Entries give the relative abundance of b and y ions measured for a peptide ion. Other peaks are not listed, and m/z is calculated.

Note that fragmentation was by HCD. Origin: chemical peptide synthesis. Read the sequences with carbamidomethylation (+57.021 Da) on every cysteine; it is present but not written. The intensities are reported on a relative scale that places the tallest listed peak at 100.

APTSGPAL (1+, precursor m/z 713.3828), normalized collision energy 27
169.097	31	b2
203.139	3	y2
270.145	15	b3
300.192	100	y3
357.177	19	b4
357.213	47	y4
414.198	68	b5
444.245	49	y5
511.251	17	b6
545.293	19	y6
582.288	62	b7
642.346	56	y7

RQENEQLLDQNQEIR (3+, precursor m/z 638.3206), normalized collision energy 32
175.119	25	y1
264.630	2	b4^2+
273.156	1	y4^2+
285.167	10	b2
288.203	17	y2
329.151	30	b5^2+
393.180	16	b6^2+
414.210	12	b3
417.246	15	y3
449.723	13	b7^2+
451.720	3	y7^2+
506.265	1	b8^2+
528.253	24	b4
545.304	18	y4
563.778	1	b9^2+
627.807	2	b10^2+
657.295	35	b5
659.347	33	y5
785.354	100	b6
787.406	38	y6
898.438	65	b7
902.433	100	y7
1011.522	13	b8
1015.517	45	y8
1126.549	9	b9
1128.601	13	y9
1254.607	2	b10

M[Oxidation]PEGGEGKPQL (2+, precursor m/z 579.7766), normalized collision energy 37
132.102	4	y1
245.095	27	b2
260.160	11	y2
357.213	100	y3
374.138	17	b3
485.308	8	y4
506.259	15	y10^2+
542.330	16	y5
671.372	4	y6
674.245	3	b7
728.394	10	y7
785.415	29	y8
914.458	12	y9
1011.511	9	y10

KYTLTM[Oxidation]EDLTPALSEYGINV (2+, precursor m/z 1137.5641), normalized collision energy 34
118.086	3	y1
232.129	76	y2
292.166	7	b2
345.213	7	y3
393.213	8	b3
402.235	7	y4
506.297	15	b4
565.298	15	y5
606.794	21	b10^2+
607.345	11	b5
655.321	20	b11^2+
690.839	24	b12^2+
747.381	11	b13^2+
754.380	7	b6
790.897	8	b14^2+
855.419	5	b15^2+
883.423	11	b7
965.461	4	b17^2+
998.450	22	b8
1062.547	14	y10
1111.534	34	b9
1212.582	100	b10
1380.672	15	b12
1493.756	5	b13

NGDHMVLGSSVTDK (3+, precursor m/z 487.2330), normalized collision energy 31
147.113	16	y1
262.140	14	y2
278.103	2	b5^2+
318.664	2	y6^2+
363.187	43	y3
403.716	2	y8^2+
424.158	13	b4
462.256	20	y4
549.288	30	y5
555.198	32	b5
587.300	2	y11^2+
636.320	26	y6
644.814	1	y12^2+
654.266	56	b6
673.324	11	y13^2+
693.341	100	y7
767.350	8	b7
806.425	28	y8
824.372	6	b8
905.494	6	y9
911.404	2	b9

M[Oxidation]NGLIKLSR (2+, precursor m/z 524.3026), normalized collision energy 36
175.119	26	y1
262.086	41	b2
262.151	27	y2
308.711	6	y5^2+
319.107	34	b3
365.253	3	y6^2+
375.235	58	y3
393.763	22	y7^2+
432.191	12	b4
450.785	12	y8^2+
503.330	94	y4
616.414	100	y5
729.498	28	y6
786.520	68	y7
900.562	28	y8

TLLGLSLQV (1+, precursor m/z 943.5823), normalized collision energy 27
215.139	23	b2
246.145	63	y2
328.223	13	b3
359.229	23	y3
385.245	78	b4
446.261	28	y4
498.329	100	b5
559.345	13	y5
585.361	100	b6
616.366	43	y6
698.445	68	b7
729.451	65	y7
826.503	85	b8